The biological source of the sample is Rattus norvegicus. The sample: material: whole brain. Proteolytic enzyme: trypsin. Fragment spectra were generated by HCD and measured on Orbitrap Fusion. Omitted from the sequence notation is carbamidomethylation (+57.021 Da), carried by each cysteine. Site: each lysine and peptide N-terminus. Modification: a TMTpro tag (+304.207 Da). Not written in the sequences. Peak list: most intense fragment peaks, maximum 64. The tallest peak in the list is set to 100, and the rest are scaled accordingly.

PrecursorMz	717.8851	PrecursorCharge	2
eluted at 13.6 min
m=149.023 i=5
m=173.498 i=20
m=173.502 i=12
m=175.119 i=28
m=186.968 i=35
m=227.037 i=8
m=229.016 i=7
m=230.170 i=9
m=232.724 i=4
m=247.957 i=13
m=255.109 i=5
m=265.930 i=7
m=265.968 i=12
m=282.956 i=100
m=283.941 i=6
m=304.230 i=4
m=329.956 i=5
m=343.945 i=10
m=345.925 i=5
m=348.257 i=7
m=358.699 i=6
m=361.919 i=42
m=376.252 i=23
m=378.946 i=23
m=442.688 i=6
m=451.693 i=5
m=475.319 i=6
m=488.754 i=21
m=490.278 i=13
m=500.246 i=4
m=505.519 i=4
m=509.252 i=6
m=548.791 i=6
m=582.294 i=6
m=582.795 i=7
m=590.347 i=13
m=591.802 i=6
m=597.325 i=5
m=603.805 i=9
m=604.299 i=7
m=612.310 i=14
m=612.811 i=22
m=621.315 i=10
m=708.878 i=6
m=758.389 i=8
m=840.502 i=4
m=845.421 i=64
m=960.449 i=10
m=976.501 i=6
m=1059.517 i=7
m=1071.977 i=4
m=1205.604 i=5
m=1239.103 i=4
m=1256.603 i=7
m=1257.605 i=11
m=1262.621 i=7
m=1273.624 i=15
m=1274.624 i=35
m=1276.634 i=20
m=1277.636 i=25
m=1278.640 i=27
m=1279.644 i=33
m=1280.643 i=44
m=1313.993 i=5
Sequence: AVDSGGQGAAAAR
How sure: firm
Error: +0.6 ppm | Cleavages seen: 6 of 12 | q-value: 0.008 | Order taken from the database: G5-G8
Fragment assignments:
m=149.023 i=5 <?>
m=173.498 i=20 <?>
m=173.502 i=12 <?>
m=175.119 i=28 <y1+>
m=186.968 i=35 <?>
m=227.037 i=8 <?>
m=229.016 i=7 <?>
m=230.170 i=9 <?>
m=232.724 i=4 <?>
m=247.957 i=13 <?>
m=255.109 i=5 <?>
m=265.930 i=7 <?>
m=265.968 i=12 <?>
m=282.956 i=100 <?>
m=283.941 i=6 <?>
m=304.230 i=4 <?>
m=329.956 i=5 <?>
m=343.945 i=10 <?>
m=345.925 i=5 <?>
m=348.257 i=7 <a1+>
m=358.699 i=6 <?>
m=361.919 i=42 <?>
m=376.252 i=23 <b1+>
m=378.946 i=23 <?>
m=442.688 i=6 <?>
m=451.693 i=5 <?>
m=475.319 i=6 <b2+>
m=488.754 i=21 <?>
m=490.278 i=13 <?>
m=500.246 i=4 <?>
m=505.519 i=4 <?>
m=509.252 i=6 <?>
m=548.791 i=6 <?>
m=582.294 i=6 <?>
m=582.795 i=7 <?>
m=590.347 i=13 <b3+>
m=591.802 i=6 <?>
m=597.325 i=5 <?>
m=603.805 i=9 <?>
m=604.299 i=7 <?>
m=612.310 i=14 <?>
m=612.811 i=22 <?>
m=621.315 i=10 <?>
m=708.878 i=6 <precursor-H2O++>
m=758.389 i=8 <y9+>
m=840.502 i=4 <?>
m=845.421 i=64 <y10+>
m=960.449 i=10 <y11+>
m=976.501 i=6 <b8+>
m=1059.517 i=7 <y12+>
m=1071.977 i=4 <?>
m=1205.604 i=5 <?>
m=1239.103 i=4 <?>
m=1256.603 i=7 <?>
m=1257.605 i=11 <?>
m=1262.621 i=7 <?>
m=1273.624 i=15 <?>
m=1274.624 i=35 <?>
m=1276.634 i=20 <?>
m=1277.636 i=25 <?>
m=1278.640 i=27 <?>
m=1279.644 i=33 <?>
m=1280.643 i=44 <?>
m=1313.993 i=5 <?>